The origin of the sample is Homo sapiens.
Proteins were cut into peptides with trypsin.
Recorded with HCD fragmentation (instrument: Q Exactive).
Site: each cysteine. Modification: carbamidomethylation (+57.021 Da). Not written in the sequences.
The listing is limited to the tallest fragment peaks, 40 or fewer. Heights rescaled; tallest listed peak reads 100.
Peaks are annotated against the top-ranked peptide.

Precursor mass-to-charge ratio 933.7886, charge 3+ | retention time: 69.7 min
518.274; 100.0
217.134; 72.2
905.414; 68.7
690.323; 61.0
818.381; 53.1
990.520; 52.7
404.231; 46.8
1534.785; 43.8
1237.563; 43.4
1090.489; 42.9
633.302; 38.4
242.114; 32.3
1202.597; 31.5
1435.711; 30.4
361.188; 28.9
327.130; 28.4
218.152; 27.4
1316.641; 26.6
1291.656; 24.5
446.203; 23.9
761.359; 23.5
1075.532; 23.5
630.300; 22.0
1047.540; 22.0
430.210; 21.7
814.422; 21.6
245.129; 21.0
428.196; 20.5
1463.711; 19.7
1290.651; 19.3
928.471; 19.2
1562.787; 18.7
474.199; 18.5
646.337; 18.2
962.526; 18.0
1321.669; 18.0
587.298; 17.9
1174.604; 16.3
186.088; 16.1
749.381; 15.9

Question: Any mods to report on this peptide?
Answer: Yes; deamidation on N22.

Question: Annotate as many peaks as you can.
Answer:
186.088  internal GQ
217.134  internal PF-CO
218.152  y2
242.114  b3
245.129  internal PF
327.130  internal PDN
361.188  internal NFV
404.231  y3
428.196  b5-H2O
430.210  internal PFGQ
446.203  b5
474.199  internal PDNF
518.274  y4
633.302  y5
690.323  y6
761.359  y7
818.381  y8
905.414  y9
962.526  a9
990.520  b9
1090.489  y11
1174.604  a11
1202.597  b11
1237.563  y12
1316.641  b12
1435.711  a13
1463.711  b13
1534.785  a14
1562.787  b14

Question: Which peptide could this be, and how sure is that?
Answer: SGPFGQIFRPDNFVFGQSGAGN[+0.9840]NWAK
Confidence: probable
Competing matches: SGPFGQIFRPDNFVFGQSGAGNN[+0.9840]WAK (unlikely)
Same sequence; the site is what is uncertain.

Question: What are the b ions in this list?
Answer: b3, b5, b9, b11, b12, b13 and b14.

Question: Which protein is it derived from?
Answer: Tubulin beta-4A chain (TUBB4A, P04350), residues 78 to 103; it is shared, with other genes numbering 4.

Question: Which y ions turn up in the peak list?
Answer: y2, y3, y4, y5, y6, y7, y8, y9, y11 and y12.